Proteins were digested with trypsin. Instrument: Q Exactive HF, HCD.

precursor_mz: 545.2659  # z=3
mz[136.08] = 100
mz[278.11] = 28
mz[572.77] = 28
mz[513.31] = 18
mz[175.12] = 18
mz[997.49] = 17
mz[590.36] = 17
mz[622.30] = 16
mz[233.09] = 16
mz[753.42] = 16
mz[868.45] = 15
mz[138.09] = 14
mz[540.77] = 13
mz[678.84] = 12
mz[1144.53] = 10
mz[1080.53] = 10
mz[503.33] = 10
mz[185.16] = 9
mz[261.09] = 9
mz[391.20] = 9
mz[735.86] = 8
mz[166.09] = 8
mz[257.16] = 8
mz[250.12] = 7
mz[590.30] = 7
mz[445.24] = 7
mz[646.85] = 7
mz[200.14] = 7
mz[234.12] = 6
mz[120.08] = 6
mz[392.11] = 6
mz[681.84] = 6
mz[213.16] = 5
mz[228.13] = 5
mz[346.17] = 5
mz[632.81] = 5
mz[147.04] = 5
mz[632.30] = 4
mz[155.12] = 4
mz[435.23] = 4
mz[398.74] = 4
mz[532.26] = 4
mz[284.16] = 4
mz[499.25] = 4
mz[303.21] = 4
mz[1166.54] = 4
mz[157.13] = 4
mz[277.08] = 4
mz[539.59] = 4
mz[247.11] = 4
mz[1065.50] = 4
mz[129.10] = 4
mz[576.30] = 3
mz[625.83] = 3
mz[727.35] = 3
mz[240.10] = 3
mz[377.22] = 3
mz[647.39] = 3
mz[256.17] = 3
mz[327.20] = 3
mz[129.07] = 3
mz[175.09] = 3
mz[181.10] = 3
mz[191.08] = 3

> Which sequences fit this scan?
YNLVM(ox)EDYSSLKR
Probability correct: 0.99
Other possibilities: n/a

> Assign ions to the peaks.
{"imm Y": 136.08, "y1": 175.12, "LV-CO internal": 185.16, "y3-NH3++": 200.14, "LV internal": 213.16, "NL internal": 228.13, "VM(ox) internal": 247.11, "a2": 250.12, "b2-NH3": 261.09, "M(ox)E internal": 277.08, "b2": 278.11, "y2": 303.21, "NLV internal": 327.20, "y6++": 377.22, "b3": 391.20, "M(ox)ED internal": 392.11, "y8++": 499.25, "y4": 503.33, "precursor-NH3+++": 539.59, "y9-CH4SO++": 540.77, "y9++": 572.77, "y10-CH4SO++": 590.30, "y5": 590.36, "y10++": 622.30, "y11-CH4SO++": 646.85, "y11++": 678.84, "y12-NH3++": 727.35, "y12++": 735.86, "y6": 753.42, "y7": 868.45, "y8": 997.49, "y9-CH4SO": 1080.53, "y9": 1144.53}